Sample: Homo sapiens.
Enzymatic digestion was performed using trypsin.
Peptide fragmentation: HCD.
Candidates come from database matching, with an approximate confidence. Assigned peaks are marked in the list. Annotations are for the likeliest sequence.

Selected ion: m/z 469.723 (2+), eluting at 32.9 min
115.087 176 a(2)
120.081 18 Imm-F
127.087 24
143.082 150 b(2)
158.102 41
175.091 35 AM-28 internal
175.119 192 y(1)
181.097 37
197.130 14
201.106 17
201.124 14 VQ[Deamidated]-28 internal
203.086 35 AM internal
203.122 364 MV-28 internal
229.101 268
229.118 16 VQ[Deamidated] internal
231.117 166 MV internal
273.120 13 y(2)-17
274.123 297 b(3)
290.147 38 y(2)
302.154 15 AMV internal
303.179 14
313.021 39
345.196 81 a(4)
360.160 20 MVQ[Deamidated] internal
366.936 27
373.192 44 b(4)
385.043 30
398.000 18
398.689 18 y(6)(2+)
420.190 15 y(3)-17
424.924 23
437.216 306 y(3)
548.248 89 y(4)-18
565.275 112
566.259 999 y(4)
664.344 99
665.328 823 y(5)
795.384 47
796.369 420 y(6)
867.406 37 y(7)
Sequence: AAMVQ[Deamidated]FDR - confident, 99%
Modified residues: deamidation on Q5; Molecular formula: C40H63N11O13S; Calculated monoisotopic mass: 937.4328 Da; Protein: Conserved oligomeric Golgi complex subunit 6 (COG6, Q9Y2V7); Observed mass: 937.431 Da; Residues whose order the peaks leave open: none